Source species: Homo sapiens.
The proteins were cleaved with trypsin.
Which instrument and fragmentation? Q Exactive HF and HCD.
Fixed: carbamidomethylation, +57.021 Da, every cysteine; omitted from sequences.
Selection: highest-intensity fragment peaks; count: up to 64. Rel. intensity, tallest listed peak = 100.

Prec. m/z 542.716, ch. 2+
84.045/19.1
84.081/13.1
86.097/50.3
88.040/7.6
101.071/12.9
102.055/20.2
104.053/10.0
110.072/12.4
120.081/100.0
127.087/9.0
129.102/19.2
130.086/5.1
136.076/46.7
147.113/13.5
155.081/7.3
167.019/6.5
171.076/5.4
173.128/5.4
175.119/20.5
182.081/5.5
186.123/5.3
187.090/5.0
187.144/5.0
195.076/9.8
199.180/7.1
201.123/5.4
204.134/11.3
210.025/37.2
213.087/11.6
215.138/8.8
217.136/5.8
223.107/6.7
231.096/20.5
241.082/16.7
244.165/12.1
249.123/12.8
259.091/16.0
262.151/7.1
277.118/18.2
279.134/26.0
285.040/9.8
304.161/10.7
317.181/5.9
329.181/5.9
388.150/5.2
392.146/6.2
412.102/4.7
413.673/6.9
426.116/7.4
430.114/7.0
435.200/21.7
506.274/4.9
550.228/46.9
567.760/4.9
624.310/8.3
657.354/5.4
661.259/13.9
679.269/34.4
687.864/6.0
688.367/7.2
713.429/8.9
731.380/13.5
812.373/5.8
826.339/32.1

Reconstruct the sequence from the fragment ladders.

The precursor at m/z 542.716 with charge 2+ has a neutral mass of 1083.417 Da.

y series | from C-terminus | start H2O + H+ (19.018):
y1 175.119: +156.101 = R
y2 304.161: +129.042 = E
y3 435.200: +131.039 = M
y4 550.228: +115.028 = D
y5 679.269: +129.041 = E
y6 826.339: +147.070 = F
From the last y ion to the whole peptide (MH+): 258.09 = a gap consistent with E + E

Reading, N- to C-terminus: [258.09 Da]FEDMER (unresolved stretches are given as masses).

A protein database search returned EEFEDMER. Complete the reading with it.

EE weighs 258.085, for the gap of 258.09.
Whole peptide: calculated 1083.418 Da, measured 1083.417.

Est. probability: 99%
Interpreted peaks:
84.045 → imm. E-H2O
88.040 → imm. D
102.055 → a1
104.053 → imm. M
120.081 → imm. F
175.119 → y1
231.096 → a2
241.082 → b2-H2O
249.123 → int. EF-CO
259.091 → b2
277.118 → int. EF
304.161 → y2
388.150 → b3-H2O
392.146 → int. FED
413.673 → y6²⁺
435.200 → y3
550.228 → y4
661.259 → y5-H2O
679.269 → y5
826.339 → y6